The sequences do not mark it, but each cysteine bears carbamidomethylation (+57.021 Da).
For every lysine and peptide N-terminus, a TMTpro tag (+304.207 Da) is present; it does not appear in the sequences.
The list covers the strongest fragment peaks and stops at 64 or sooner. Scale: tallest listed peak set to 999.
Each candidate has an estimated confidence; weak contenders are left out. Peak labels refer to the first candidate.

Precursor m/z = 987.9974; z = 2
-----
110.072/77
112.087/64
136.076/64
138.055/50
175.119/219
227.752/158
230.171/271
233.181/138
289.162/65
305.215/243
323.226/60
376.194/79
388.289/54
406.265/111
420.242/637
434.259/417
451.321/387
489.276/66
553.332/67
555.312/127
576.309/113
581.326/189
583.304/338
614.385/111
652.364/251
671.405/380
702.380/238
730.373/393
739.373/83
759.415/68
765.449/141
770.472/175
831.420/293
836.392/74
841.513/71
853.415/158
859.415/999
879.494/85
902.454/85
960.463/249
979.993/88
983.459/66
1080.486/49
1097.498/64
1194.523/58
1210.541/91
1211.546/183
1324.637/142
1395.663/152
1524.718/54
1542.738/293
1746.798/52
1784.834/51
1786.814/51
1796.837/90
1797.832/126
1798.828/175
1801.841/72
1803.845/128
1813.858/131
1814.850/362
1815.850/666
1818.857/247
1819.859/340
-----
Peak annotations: 434.259 b(1) | 652.364 b(3) | 305.215 intact tag | 175.119 y(1) | 581.326 b(2) | 853.415 y(7) | 765.449 b(4) | 576.309 y(5) | 406.265 a(1) | 1210.541 y(10) | 879.494 b(5) | 739.373 y(6) | 376.194 y(3) | 836.392 y(7)-NH3 | 553.332 a(2) | 489.276 y(4) | 289.162 y(2) | 112.087 immonium R-NH3 | 136.076 immonium Y | 1524.718 y(13)-NH3
Sequences that fit:
- EFALNNENYSLSNR (99%)
PTMs: only the fixed ones; Molecular formula: C79[13C]7H132N22[15N]2O29; Calculated mass: 1973.9768 Da; Mass error: +1.8 ppm; Explained intensity: 23%; Protein: Leucine zipper protein 1 (LUZP1, Q86V48); Order not fixed by the main ion series: N6-E7

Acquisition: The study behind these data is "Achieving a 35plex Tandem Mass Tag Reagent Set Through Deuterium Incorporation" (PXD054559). The sample under study is from Homo sapiens. The sample: material: cells. Cleaved with trypsin. Fragmentation method: HCD.